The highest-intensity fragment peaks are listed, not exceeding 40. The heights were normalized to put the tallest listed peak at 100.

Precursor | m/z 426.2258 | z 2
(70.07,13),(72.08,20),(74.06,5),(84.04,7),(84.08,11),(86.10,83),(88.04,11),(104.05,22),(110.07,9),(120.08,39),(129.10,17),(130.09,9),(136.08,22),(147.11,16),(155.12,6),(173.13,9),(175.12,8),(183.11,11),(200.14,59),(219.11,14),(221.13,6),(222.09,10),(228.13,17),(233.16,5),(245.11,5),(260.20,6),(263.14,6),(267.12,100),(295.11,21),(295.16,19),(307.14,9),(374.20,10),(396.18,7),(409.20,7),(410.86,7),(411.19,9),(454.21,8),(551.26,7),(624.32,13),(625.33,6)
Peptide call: NLGIFC[+57.0215]K - fairly high
Modified residues: carbamidomethylation on C6 | Formula: C38H62N10O10S | Calculated monoisotopic mass: 850.4371 Da | Bond coverage: 4 of 6 | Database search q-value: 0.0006 | Protein: Phosphomevalonate kinase (PSYICH_LOCUS10084, A0A9P0D0X0) | Protein positions: 83-89 | Taxon: Psylliodes chrysocephalus | Observed mass: 850.437 Da
Assigned peaks:
(70.07,13) [unassigned],(72.08,20) [unassigned],(74.06,5) [unassigned],(84.04,7) [unassigned],(84.08,11) [K-NH3 immonium],(86.10,83) [L/I immonium],(88.04,11) [unassigned],(104.05,22) [unassigned],(110.07,9) [unassigned],(120.08,39) [F immonium],(129.10,17) [y1-H2O],(130.09,9) [y1-NH3],(136.08,22) [unassigned],(147.11,16) [y1],(155.12,6) [unassigned],(173.13,9) [unassigned],(175.12,8) [unassigned],(183.11,11) [unassigned],(200.14,59) [a2],(219.11,14) [unassigned],(221.13,6) [unassigned],(222.09,10) [unassigned],(228.13,17) [b2],(233.16,5) [unassigned],(245.11,5) [unassigned],(260.20,6) [unassigned],(263.14,6) [unassigned],(267.12,100) [unassigned],(295.11,21) [unassigned],(295.16,19) [unassigned],(307.14,9) [y2],(374.20,10) [unassigned],(396.18,7) [unassigned],(409.20,7) [unassigned],(410.86,7) [unassigned],(411.19,9) [unassigned],(454.21,8) [y3],(551.26,7) [unassigned],(624.32,13) [y5],(625.33,6) [unassigned]

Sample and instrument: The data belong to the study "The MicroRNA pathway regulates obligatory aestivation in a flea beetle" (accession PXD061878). Source species: Psylliodes chrysocephalus. Experimental condition: material: whole body, adult females (pool of 4). The digesting enzyme was trypsin. Data were collected with HCD fragmentation on Q Exactive.